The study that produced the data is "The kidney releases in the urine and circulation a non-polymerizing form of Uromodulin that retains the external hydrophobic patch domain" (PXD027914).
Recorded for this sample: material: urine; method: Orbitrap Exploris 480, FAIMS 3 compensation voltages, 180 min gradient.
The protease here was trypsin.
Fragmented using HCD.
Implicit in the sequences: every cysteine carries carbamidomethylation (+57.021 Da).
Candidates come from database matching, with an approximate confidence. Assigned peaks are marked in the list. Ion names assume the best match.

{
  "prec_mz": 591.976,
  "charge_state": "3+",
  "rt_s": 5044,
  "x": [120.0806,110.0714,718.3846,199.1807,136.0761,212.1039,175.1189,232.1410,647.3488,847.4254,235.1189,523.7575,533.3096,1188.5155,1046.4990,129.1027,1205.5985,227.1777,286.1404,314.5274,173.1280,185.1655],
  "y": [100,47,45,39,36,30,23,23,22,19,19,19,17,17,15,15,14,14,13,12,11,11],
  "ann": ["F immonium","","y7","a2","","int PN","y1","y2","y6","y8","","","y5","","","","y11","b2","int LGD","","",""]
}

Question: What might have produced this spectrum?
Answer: LLGDVAPNFEANTTVGR - almost certain